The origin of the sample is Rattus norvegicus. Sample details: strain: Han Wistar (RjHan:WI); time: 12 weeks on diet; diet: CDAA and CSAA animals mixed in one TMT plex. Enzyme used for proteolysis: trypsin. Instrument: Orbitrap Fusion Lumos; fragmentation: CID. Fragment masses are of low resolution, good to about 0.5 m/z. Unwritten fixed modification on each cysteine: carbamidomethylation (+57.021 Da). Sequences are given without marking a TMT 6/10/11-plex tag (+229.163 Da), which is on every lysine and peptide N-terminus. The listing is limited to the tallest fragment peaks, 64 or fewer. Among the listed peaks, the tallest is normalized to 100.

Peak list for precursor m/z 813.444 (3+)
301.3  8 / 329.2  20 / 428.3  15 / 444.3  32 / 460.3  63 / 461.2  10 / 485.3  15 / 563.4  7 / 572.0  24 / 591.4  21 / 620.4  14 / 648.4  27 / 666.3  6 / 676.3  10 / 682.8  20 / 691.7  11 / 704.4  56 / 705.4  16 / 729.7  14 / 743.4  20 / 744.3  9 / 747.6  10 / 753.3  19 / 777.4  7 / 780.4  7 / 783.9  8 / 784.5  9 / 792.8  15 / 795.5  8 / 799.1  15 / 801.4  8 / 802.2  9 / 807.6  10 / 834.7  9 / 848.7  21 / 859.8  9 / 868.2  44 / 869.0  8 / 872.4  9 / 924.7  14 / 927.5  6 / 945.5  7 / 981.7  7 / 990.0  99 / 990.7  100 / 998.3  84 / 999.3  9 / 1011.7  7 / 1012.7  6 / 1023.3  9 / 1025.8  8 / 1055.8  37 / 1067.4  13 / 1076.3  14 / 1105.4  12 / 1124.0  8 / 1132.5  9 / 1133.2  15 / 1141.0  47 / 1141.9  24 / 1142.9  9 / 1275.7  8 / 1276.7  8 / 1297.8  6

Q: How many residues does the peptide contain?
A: Length: 20 residues.

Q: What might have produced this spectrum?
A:
1. VDFLPPIGVENREPADATIR	very high

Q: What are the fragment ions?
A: a1 301.3, b1 329.2, b2 444.3, y4 460.3, y4 iso1 461.2, y10++ 572.0, b3 591.4, b4 704.4, b4 iso1 705.4, y7 743.4, y7 iso1 744.3, b12++ 783.9, b5 801.4, precursor-H2O+++ 807.6, b13++ 848.7, y16++ 868.2, y8 872.4, y17++ 924.7, b16++ 990.0, y18++ 998.3, b7 1011.7, b17++ 1025.8, y19++ 1055.8, b18++ 1076.3, b19++ 1132.5

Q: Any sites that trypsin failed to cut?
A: Yes, 1: after R12.

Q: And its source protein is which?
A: alpha-1,2-Mannosidase (Man1a1, A0A0G2JW29), residues 268 to 287; it is shared, with other genes numbering 1.